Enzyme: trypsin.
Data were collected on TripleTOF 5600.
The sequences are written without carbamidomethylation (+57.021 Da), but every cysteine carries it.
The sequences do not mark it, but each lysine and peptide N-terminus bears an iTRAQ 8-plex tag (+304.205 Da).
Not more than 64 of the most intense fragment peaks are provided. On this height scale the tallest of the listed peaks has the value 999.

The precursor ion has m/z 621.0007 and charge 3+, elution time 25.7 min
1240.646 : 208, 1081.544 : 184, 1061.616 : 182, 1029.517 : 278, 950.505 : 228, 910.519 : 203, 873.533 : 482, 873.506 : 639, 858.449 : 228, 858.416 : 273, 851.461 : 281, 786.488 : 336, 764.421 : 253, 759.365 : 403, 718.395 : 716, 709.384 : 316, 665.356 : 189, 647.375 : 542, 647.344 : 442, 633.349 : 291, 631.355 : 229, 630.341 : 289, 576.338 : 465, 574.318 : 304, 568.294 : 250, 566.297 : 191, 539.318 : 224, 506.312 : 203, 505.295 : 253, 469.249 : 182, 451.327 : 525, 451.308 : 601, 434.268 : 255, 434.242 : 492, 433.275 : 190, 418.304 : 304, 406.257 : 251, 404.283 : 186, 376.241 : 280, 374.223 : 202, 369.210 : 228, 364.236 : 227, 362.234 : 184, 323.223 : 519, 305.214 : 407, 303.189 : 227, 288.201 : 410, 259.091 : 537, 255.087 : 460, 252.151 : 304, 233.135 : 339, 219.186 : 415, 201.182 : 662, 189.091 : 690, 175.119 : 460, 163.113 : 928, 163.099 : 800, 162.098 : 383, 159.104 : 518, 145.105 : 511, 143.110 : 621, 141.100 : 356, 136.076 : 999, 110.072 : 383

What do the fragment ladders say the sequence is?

At charge 3+, a precursor m/z of 621.0007 gives a neutral mass of 1859.980 Da.

y ions in order from the C-terminus, measured from water plus a proton (19.018):
y1 175.119: +156.101 = R
y2 303.189: +128.070 = Q
y 630.341: +327.152 = a gap of unknown composition
y 759.365: +129.024 = E
y 858.449: +99.084 = V
MH+ - last y ion: 1002.54 = a gap of unknown composition

b ladder, read from the N-terminal end, beginning with a proton (1.007):
b1 434.268: +433.261 = E with the terminal +304.21
b2 505.295: +71.027 = A
b3 576.338: +71.043 = A
b4 647.375: +71.037 = A
b5 718.395: +71.020 = A

From b 718.395, y 858.449 and the neutral mass: 285.15 = a gap consistent with E + R, or V + W

Result: EAAAA[gap 285.15]VE[gap 327.152]QR, incomplete where a mass is shown.

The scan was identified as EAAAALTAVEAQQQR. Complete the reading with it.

285.15 = LTA (calculated 285.169)
327.152 = AQQ (calculated 327.154)
Calculated mass 1860.001 Da; observed 1859.980 Da.

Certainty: 0.99
Peaks accounted for:
175.119 → y1
303.189 → y2
630.341 → y5
759.365 → y6
858.449 → y7
434.268 → b1
505.295 → b2
576.338 → b3
647.375 → b4
718.395 → b5
406.257 → a1
305.214 → whole tag
631.355 → y5 13C